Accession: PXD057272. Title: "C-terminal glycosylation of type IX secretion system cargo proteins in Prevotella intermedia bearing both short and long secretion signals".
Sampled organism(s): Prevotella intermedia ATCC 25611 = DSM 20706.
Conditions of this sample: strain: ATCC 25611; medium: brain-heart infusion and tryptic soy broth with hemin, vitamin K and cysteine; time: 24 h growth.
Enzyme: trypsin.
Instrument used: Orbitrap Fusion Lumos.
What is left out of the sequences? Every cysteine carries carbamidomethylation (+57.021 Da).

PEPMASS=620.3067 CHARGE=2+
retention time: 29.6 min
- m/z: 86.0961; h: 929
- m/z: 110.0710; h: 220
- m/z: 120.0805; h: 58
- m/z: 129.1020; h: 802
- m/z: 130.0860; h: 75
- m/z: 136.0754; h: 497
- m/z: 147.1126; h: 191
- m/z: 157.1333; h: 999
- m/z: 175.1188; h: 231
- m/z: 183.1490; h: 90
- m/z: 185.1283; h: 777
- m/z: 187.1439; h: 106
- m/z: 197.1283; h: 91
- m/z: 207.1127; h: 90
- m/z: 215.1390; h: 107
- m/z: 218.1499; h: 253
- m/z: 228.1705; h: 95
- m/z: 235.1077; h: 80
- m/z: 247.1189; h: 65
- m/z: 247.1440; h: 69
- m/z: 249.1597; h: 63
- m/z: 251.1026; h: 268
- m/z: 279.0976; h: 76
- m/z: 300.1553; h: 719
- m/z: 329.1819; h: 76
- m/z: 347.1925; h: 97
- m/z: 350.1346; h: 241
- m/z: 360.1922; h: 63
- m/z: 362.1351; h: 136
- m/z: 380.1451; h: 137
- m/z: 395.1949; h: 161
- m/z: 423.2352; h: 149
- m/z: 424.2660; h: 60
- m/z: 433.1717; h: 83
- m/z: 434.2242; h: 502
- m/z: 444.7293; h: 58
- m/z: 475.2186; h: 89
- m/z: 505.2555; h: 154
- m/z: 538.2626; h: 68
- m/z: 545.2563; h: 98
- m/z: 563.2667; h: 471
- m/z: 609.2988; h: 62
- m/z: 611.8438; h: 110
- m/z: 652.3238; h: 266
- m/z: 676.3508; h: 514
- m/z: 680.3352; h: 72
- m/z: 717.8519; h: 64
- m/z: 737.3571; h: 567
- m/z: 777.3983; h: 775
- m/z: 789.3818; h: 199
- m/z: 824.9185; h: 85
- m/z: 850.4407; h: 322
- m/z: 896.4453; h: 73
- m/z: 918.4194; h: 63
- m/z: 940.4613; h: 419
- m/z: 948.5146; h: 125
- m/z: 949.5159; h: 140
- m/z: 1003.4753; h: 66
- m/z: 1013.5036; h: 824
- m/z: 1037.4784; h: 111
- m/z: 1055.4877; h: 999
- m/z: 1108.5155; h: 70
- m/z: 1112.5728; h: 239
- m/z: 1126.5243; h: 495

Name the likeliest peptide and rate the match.
LADYTIESEAK
Reliability: 0.99
Not ruled out: none close

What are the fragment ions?
147.1126 (y1 +K), 218.1499 (y2 +A), 347.1925 (y3 +E), 434.2242 (y4 +S), 563.2667 (y5 +E), 676.3508 (y6 +I), 777.3983 (y7 +T), 940.4613 (y8 +Y), 1055.4877 (y9 +D), 1126.5243 (y10 +A), 185.1283 (b2 +LA), 300.1553 (b3 +D), 129.1020 (y1-18), 130.0860 (y1-17), 329.1819 (y3-18), 545.2563 (y5-18), 1037.4784 (y9-18), 1108.5155 (y10-18), 157.1333 (a2), 187.1439 (internal TI-28), 197.1283 (internal TI-18), 215.1390 (internal TI), 251.1026 (internal DY-28), 279.0976 (internal DY), 350.1346 (internal ADY), 362.1351 (internal DYT-18), 380.1451 (internal DYT), 86.0961 (imm. L/I), 136.0754 (imm. Y)
Probable co-eluting peptide: KVYLGAADTFR, 2+, precursor 620.84. Ions: 175.1188 (y1), 228.1705 (b2), 423.2352 (y3), 538.2626 (y4), 609.2988 (y5), 680.3352 (y6), 737.3571 (y7), 850.4407 (y8), 1013.5036 (y9), 1112.5728 (y10)